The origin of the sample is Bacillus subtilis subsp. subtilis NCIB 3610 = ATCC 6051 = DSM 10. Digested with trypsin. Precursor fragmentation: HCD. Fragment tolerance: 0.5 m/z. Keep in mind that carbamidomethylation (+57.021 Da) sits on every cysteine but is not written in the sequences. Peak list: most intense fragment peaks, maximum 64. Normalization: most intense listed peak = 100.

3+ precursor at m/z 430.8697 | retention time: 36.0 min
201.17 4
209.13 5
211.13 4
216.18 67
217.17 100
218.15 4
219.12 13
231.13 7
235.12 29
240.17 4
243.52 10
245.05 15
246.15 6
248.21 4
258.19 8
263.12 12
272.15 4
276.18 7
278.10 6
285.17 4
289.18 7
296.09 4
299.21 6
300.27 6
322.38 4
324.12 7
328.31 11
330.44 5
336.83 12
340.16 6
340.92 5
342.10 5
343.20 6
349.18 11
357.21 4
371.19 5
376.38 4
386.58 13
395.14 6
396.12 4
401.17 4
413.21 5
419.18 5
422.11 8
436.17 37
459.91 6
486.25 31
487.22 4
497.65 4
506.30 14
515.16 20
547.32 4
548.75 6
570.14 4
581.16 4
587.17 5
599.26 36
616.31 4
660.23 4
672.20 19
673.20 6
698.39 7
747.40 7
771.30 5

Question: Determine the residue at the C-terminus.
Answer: That is lysine (K).

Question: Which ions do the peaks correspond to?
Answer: 278.10 -> y2, 349.18 -> y3, 486.25 -> y4, 243.52 -> y4(2+), 672.20 -> y5, 336.83 -> y5(2+), 771.30 -> y6, 258.19 -> y6(3+), 245.05 -> b2, 217.17 -> a2, 386.58 -> y6(2+) or y9-18(3+), 487.22 -> y4+i, 673.20 -> y5+i

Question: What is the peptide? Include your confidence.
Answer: DEQFVWHAMK
Reliability: very high, 99%

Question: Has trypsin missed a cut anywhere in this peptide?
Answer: Zero.

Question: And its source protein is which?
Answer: Uncharacterized aminotransferase YhxA (yhxA, P33189), residues 19 to 28.

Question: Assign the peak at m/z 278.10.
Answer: You are looking at y2 at m/z 278.10, which corresponds to the last 2 residues (MK), charge 1+.